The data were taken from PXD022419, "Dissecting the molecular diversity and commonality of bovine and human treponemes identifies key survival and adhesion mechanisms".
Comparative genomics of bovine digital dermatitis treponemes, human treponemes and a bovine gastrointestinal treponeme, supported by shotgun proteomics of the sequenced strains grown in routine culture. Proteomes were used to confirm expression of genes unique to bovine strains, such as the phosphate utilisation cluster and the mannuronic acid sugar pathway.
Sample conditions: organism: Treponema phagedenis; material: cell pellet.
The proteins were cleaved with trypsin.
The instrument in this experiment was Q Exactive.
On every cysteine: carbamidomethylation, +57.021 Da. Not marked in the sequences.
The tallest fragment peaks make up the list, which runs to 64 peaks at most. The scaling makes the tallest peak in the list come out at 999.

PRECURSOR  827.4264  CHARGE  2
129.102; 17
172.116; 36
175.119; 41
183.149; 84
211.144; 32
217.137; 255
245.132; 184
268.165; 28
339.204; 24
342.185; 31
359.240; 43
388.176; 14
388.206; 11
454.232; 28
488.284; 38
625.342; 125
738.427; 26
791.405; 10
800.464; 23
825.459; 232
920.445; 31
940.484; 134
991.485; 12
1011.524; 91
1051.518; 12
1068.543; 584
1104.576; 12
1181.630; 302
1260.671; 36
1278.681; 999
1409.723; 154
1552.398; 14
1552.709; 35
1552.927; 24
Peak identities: y1 at 175.119, y3 at 359.240, y4 at 488.284, y5 at 625.342, y6 at 738.427, y7 at 825.459, y8 at 940.484, y9 at 1011.524, y10 at 1068.543, y11 at 1181.630, y12 at 1278.681, y13 at 1409.723, b2 at 245.132, y10-NH3 at 1051.518, y12-H2O at 1260.671, a2 at 217.137, int(PL-CO) at 183.149, int(PL) at 211.144, int(PLG) at 268.165, int(PLGA) at 339.204, int(IMP) at 342.185, int(PLGAD) at 454.232
Sequences that fit:
1. MIMPLGADSIHEAIR: 99%
Modified residues: none
Calculated monoisotopic mass: 1652.8378 Da
Mass error: +0.3 ppm
Bond coverage: 12 of 14
Termini: one end was not made by the enzyme
Residues whose order the peaks leave open: M1-I2, A13-I14